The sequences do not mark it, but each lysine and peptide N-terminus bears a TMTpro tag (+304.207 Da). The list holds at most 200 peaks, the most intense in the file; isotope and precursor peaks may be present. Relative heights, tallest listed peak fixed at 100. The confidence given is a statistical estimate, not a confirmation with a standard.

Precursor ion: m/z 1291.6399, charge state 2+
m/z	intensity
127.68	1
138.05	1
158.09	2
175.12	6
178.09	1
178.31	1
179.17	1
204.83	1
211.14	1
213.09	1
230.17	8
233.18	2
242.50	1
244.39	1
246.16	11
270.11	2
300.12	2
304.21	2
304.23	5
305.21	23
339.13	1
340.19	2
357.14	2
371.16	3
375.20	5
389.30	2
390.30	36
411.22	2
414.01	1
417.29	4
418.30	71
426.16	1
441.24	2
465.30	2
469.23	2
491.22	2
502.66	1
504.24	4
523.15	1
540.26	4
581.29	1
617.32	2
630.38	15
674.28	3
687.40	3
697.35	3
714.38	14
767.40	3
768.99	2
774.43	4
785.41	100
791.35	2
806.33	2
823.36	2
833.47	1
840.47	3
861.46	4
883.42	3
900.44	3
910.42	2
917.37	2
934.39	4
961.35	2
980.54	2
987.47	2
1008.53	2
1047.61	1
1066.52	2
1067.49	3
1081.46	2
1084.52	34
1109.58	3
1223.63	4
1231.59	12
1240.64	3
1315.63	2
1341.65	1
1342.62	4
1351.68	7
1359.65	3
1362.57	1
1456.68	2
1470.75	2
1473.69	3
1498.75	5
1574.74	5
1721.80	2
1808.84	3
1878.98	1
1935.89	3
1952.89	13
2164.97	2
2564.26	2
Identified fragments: 175.12 (y1); 246.16 (y2); 375.20 (y3); 504.24 (y4); 617.32 (y5); 714.38 (y6); 785.41 (y7); 900.44 (y8); 987.47 (y9); 1084.52 (y10); 1231.59 (y11); 1359.65 (y12); 1473.69 (y13); 1574.74 (y14); 1721.80 (y15); 1808.84 (y16); 1952.89 (y18); 2164.97 (y20); 418.30 (b1); 630.38 (b3); 687.40 (b4); 774.43 (b5); 861.46 (b6); 1008.53 (b7); 1109.58 (b8); 1223.63 (b9); 1351.68 (b10); 1498.75 (b11); 158.09 (y1-NH3); 697.35 (y6-NH3); 767.40 (y7-H2O); 883.42 (y8-NH3); 1066.52 (y10-H2O); 1067.49 (y10-NH3); 1342.62 (y12-NH3); 1456.68 (y13-NH3); 390.30 (a1); 833.47 (a6); 980.54 (a7); 1470.75 (a11); 211.14 (int(PL)); 213.09 (int(PD)); 270.11 (int(PDG)); 300.12 (int(PSD)); 340.19 (int(PLE)); 357.14 (int(PDGS)); 371.16 (int(PSDA)); 411.22 (int(APLE)); 469.23 (int(PLEE)); 491.22 (int(FTNQ)); 540.26 (int(PLEEA)); 581.29 (int(PSDAPL)); 305.21 (whole tag)
Hits: {"LPDGSSFTNQFPSDAPLEEAR": "99%"}
Formula: C107[13C]7H173N27[15N]2O39; Calculated mass: 2581.2621 Da; Mass error: +1.2 ppm; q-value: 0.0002; Organism: Mus musculus; Observed mass: 2581.265 Da

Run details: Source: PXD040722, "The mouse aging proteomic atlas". The sample under study is from Mus musculus. Conditions of this sample: strain: C57BL/6J; genotype: wild type; mixed in run: ages 6, 15, 24 and 30 months. Digest: trypsin. Measurements were performed with Orbitrap Fusion Lumos as the instrument.